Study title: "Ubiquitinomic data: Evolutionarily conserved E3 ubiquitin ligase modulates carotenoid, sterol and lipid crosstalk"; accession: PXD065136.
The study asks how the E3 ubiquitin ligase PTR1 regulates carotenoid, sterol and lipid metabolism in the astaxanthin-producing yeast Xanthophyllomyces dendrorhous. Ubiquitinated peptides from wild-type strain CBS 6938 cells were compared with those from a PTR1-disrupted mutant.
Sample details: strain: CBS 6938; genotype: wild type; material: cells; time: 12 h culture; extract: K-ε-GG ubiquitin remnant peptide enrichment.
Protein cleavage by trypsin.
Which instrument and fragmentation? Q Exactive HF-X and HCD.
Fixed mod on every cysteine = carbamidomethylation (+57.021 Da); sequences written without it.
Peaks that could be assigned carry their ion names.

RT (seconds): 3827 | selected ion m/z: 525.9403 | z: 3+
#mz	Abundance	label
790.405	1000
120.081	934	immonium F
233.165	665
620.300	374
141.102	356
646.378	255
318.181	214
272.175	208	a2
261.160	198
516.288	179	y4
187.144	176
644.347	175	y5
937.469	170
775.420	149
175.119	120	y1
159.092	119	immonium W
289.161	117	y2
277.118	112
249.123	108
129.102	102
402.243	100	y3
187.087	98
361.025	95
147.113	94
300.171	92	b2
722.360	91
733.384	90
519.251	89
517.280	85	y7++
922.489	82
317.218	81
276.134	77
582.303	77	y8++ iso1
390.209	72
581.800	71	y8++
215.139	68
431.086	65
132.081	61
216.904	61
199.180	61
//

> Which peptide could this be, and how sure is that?
- LWGGEK[+114.0429]FQNLNR (99%)

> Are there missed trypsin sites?
No missed sites.

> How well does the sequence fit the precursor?
By calculation the m/z is 525.9391, which means an error of +2.3 ppm.